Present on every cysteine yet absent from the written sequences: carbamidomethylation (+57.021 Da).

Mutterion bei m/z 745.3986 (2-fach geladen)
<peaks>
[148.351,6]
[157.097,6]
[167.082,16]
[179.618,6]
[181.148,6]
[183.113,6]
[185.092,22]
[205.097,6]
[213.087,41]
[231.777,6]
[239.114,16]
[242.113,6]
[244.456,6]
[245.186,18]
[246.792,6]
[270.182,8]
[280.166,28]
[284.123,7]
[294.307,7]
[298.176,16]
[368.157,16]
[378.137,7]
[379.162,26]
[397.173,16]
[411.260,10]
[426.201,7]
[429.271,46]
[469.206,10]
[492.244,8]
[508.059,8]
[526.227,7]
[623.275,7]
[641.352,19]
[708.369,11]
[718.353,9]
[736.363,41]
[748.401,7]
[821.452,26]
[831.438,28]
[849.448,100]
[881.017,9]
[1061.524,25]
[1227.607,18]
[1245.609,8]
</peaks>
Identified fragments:
m/z 157.097: PS-CO internal
m/z 167.082: PS-H2O internal
m/z 185.092: PS internal
m/z 213.087: PD internal
m/z 239.114: b2+
m/z 245.186: y2+
m/z 280.166: PSL-H2O internal
m/z 298.176: PSL internal
m/z 368.157: b3+
m/z 397.173: PDPS internal
m/z 411.260: y4-H2O+
m/z 429.271: y4+
m/z 469.206: b4+
m/z 526.227: b5+
m/z 623.275: b6+
m/z 641.352: y6+
m/z 708.369: a7+
m/z 718.353: b7-H2O+
m/z 736.363: b7+
m/z 821.452: a8+
m/z 831.438: b8-H2O+
m/z 849.448: b8+
m/z 1061.524: b10+
m/z 1227.607: b12-H2O+
m/z 1245.609: b12+
First choice: THETGPLLPDPSLL - very high, 99%
Mods: none
Molecular formula: C67H108N16O22
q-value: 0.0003
Precursor neutral mass: 1488.783 Da
Order not fixed by the main ion series: T1-H2, P9-D10, P11-S12

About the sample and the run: Derived from Caenorhabditis elegans. Sample conditions: strain: syp-4::ha(ie29); gfp::cosa-1(meIs8); genotype: HA-tagged SYP-4, GFP-tagged COSA-1; material: meiotic nuclei from germline; time: young adult (48 hours after L1); medium: peptone-enriched nematode growth medium with E. coli OP50; treatment: bait: anti-HA antibody (SYP-4::HA); extract: anti-HA immunoprecipitation, in-gel digestion. Proteins were proteolysed with chymotrypsin.